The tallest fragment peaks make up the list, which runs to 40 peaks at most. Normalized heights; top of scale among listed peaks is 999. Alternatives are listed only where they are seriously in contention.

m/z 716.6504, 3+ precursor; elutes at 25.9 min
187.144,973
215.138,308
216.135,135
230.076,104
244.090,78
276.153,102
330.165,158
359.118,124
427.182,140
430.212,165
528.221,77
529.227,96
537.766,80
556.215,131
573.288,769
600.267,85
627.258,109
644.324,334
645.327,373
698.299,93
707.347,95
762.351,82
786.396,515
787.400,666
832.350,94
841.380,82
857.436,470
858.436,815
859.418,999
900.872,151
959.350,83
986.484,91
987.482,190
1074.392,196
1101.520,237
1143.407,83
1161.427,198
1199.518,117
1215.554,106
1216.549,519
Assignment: FSLHDDEDDSKPTESNPSK
Match probability: 0.90
Mods: none | Chemical formula: C89H134N24O38 | Explained intensity: 23% | Cleavages seen: 8 of 18 | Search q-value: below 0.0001 | Precursor neutral mass: 2146.929 Da
Explained peaks:
216.135 y(2)-H2O
430.212 y(8)^2
537.766 y(10)^2
600.267 b(5)
762.351 y(7)
832.350 y(15)^2
859.418 y(8)
900.872 y(16)^2
959.350 b(8)
1074.392 b(9)
1143.407 b(10)-H2O
1161.427 b(10)

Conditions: The sample analysed here came from Nasonia vitripennis. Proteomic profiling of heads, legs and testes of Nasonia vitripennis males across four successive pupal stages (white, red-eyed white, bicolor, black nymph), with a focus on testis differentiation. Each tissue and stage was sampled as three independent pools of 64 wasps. The digesting enzyme was trypsin. The instrument used was Q Exactive HF.